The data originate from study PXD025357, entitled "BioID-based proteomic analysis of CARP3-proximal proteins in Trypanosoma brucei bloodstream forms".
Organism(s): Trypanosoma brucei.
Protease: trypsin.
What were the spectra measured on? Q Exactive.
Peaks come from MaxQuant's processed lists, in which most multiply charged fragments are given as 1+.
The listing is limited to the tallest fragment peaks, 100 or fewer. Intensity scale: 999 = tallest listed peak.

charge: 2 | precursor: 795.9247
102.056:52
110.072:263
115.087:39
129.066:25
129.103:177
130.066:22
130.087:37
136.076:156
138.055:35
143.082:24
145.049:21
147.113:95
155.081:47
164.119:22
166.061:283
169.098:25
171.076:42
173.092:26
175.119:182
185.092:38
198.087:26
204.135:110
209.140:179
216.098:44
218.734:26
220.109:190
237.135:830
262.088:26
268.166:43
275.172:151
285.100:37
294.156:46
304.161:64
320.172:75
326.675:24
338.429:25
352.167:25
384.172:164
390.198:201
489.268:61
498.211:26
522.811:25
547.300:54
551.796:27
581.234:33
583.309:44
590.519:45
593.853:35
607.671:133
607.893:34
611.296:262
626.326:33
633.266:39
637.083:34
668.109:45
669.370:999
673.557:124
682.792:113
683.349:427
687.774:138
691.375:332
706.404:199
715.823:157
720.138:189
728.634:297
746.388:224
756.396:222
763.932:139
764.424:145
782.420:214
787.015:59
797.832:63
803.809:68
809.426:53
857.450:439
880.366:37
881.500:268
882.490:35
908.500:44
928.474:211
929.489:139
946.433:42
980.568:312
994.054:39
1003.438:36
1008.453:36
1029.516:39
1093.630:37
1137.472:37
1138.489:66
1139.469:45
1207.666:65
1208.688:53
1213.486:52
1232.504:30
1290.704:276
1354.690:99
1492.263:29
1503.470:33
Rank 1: VHM(ox)NLVVVGHVDAGK (prob. 99%)
PTMs: oxidation on M3; Formula: C69H115N21O20S; Mass error: +0.0 ppm
Interpreted peaks: 110.072 Imm-H; 129.103 y1-H2O; 130.087 y1-NH3; 147.113 y1; 204.135 y2; 209.140 a2; 237.135 b2; 275.172 y3; 294.156 int VGH; 320.172 b3-CH4SO; 384.172 b3; 390.198 y4; 489.268 y5; 498.211 b4; 547.300 b5-CH4SO; 551.796 b10 2+; 611.296 b5; 626.326 y6; 683.349 y7; 746.388 y14 2+; 763.932 p-CH4SO 2+; 782.420 y8; 809.426 b7; 881.500 y9; 908.500 b8; 980.568 y10; 1093.630 y11; 1207.666 y12; 1354.690 y13